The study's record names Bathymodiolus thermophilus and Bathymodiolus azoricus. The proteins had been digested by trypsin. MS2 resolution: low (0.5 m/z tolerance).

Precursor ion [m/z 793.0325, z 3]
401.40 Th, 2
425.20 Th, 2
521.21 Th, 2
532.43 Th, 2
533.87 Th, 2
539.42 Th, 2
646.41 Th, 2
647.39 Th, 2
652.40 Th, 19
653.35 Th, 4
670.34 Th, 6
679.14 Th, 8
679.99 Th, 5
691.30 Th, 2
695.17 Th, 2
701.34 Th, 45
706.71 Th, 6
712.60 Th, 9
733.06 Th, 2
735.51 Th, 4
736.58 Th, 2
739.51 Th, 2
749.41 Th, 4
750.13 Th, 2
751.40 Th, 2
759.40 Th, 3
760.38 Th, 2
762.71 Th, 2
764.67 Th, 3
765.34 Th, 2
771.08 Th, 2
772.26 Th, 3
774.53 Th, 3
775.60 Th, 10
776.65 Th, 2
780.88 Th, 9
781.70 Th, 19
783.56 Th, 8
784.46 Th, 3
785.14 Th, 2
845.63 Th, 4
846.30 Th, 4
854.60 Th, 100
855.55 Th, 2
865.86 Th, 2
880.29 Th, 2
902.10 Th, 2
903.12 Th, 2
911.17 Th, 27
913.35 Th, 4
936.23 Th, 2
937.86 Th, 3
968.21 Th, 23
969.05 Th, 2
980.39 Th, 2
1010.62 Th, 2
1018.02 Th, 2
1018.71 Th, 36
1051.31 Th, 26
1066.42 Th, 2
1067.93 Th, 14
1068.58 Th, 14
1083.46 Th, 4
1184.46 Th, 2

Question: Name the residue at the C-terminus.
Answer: Arginine (R)

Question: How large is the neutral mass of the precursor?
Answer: M = (m/z − 1.00728) × 3 = 2376.076 Da.

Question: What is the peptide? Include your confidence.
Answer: EIVTNIPLHFM[Oxidation]GEEDNEAM[Oxidation]R
Probability correct: 0.99

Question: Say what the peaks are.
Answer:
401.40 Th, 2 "n/a"
425.20 Th, 2 "b4-18"
521.21 Th, 2 "n/a"
532.43 Th, 2 "n/a"
533.87 Th, 2 "n/a"
539.42 Th, 2 "n/a"
646.41 Th, 2 "n/a"
647.39 Th, 2 "n/a"
652.40 Th, 19 "b6-18"
653.35 Th, 4 "n/a"
670.34 Th, 6 "b6"
679.14 Th, 8 "n/a"
679.99 Th, 5 "n/a"
691.30 Th, 2 "n/a"
695.17 Th, 2 "n/a"
701.34 Th, 45 "n/a"
706.71 Th, 6 "n/a"
712.60 Th, 9 "y18^3+"
733.06 Th, 2 "n/a"
735.51 Th, 4 "n/a"
736.58 Th, 2 "n/a"
739.51 Th, 2 "n/a"
749.41 Th, 4 "n/a"
750.13 Th, 2 "n/a"
751.40 Th, 2 "n/a"
759.40 Th, 3 "n/a"
760.38 Th, 2 "n/a"
762.71 Th, 2 "n/a"
764.67 Th, 3 "n/a"
765.34 Th, 2 "n/a"
771.08 Th, 2 "n/a"
772.26 Th, 3 "n/a"
774.53 Th, 3 "n/a"
775.60 Th, 10 "n/a"
776.65 Th, 2 "n/a"
780.88 Th, 9 "n/a"
781.70 Th, 19 "n/a"
783.56 Th, 8 "n/a"
784.46 Th, 3 "n/a"
785.14 Th, 2 "n/a"
845.63 Th, 4 "n/a"
846.30 Th, 4 "n/a"
854.60 Th, 100 "y14^2+"
855.55 Th, 2 "n/a"
865.86 Th, 2 "n/a"
880.29 Th, 2 "n/a"
902.10 Th, 2 "n/a"
903.12 Th, 2 "n/a"
911.17 Th, 27 "y15^2+"
913.35 Th, 4 "n/a"
936.23 Th, 2 "n/a"
937.86 Th, 3 "n/a"
968.21 Th, 23 "y16^2+"
969.05 Th, 2 "n/a"
980.39 Th, 2 "n/a"
1010.62 Th, 2 "n/a"
1018.02 Th, 2 "n/a"
1018.71 Th, 36 "y17^2+"
1051.31 Th, 26 "n/a"
1066.42 Th, 2 "y9"
1067.93 Th, 14 "y18^2+"
1068.58 Th, 14 "n/a"
1083.46 Th, 4 "n/a"
1184.46 Th, 2 "n/a"

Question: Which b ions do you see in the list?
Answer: b6.

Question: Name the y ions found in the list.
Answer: y9, y14, y15, y16, y17 and y18.

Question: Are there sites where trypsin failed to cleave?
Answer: No missed cleavages.

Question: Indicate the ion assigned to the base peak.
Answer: The ion y14^2+ accounts for m/z 854.60: the last 14 residues (PLHFMGEEDNEAMR), charge 2+.